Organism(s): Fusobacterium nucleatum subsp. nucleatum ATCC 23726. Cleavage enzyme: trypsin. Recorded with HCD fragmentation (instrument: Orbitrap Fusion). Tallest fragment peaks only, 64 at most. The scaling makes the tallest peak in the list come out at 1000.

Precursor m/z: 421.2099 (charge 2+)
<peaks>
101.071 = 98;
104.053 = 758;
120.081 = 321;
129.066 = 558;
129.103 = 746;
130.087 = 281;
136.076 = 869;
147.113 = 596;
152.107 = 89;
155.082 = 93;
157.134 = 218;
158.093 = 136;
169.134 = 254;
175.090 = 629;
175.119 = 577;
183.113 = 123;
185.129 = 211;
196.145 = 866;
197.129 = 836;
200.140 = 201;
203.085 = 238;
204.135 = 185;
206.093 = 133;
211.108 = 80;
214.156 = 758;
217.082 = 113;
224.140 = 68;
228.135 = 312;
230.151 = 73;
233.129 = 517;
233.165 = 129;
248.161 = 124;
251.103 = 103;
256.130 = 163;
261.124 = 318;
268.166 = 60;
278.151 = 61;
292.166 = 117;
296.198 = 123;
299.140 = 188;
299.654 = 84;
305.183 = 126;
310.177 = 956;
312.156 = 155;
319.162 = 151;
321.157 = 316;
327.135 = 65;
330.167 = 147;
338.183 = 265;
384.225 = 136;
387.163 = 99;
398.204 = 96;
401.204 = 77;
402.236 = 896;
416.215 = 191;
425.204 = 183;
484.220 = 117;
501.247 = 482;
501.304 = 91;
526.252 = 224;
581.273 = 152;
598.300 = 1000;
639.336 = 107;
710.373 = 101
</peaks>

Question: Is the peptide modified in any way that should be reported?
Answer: No, none to report.

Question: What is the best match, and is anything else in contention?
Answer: {"MALTDYK": "near certain"}

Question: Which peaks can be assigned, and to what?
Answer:
ion	m/z
y1	147.113
y2	310.177
y3	425.204
y4	526.252
y5	639.336
y6	710.373
b2	203.085
y1-H2O	129.103
y1-NH3	130.087
y2-H2O	292.166
a2	175.090
int(LTD-H2O)	312.156
int(LTD)	330.167
int(ALTD)	401.204
immonium M	104.053
immonium Y	136.076

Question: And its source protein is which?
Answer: Tetratricopeptide repeat protein (HMPREF0397_1026, D5RCU1), residues 841 to 847.

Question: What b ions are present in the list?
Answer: b2.

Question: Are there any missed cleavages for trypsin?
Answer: No missed sites.

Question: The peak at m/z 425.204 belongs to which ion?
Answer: m/z 425.204 is assigned as y3, that is, the last 3 residues (DYK), charge 1+.